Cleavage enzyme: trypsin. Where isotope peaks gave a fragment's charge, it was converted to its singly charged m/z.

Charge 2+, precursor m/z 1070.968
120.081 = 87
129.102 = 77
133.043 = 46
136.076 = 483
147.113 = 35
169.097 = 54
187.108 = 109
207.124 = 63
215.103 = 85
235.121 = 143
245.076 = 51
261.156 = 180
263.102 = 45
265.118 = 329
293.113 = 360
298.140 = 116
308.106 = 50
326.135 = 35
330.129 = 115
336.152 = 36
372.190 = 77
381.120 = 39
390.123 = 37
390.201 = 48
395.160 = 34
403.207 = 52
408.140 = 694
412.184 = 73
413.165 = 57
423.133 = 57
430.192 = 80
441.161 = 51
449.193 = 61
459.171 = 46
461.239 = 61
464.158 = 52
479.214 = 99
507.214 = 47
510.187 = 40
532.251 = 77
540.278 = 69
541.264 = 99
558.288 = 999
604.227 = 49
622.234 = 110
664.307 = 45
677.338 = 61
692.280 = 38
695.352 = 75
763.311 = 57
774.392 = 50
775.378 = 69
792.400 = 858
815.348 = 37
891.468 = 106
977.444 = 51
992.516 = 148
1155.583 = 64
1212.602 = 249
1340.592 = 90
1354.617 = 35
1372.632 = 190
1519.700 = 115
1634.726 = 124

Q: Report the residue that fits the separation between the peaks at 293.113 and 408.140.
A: The match is aspartate (D): gap 115.027, residue mass 115.027.

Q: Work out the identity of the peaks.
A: 120.08 imm(F); 129.10 y1-H2O; 133.04 imm(C(cam)); 136.08 imm(Y); 147.11 y1; 169.10 PA internal; 187.11 DV-CO internal; 207.12 PH-CO internal; 215.10 DV internal; 235.12 PH internal; 245.08 ED internal; 261.16 y2; 263.10 DF internal; 265.12 a2; 293.11 b2; 298.14 PAE internal; 308.11 FC(+57.02) internal; 330.13 DVD internal; 372.19 y3-H2O; 381.12 C(+57.02)GY internal; 390.20 y3; 403.21 PHPA internal; 408.14 b3; 412.18 PAEN internal; 423.13 DFC(+57.02) internal; 459.17 EDVD internal; 461.24 y4; 479.21 a4; 507.21 b4; 532.25 PHPAE internal; 540.28 y5-H2O; 541.26 y5-NH3; 558.29 y5; 604.23 b5-H2O; 622.23 b5; 677.34 y6-H2O; 695.35 y6; 774.39 y7-H2O; 775.38 y7-NH3; 792.40 y7; 891.47 y8; 992.52 y9; 1155.58 y10; 1212.60 y11; 1354.62 y12-H2O; 1372.63 y12; 1519.70 y13; 1634.73 y14

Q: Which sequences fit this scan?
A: YEDVDFC(+57.02)GYTVPHPAENK, 99%

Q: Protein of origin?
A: DNA-directed RNA polymerases I and III subunit RPAC2 (LOC118263600, A0A2H1WSH2, Spodoptera frugiperda), residues 39 to 56.

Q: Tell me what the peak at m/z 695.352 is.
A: What appears at m/z 695.352 is y6, namely the last 6 residues (HPAENK), charge 1+.

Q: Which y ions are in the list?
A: y1, y2, y3, y4, y5, y6, y7, y8, y9, y10, y11, y12, y13 and y14.

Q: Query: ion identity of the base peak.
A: m/z 558.288 is due to y5, that is, the last 5 residues (PAENK), charge 1+.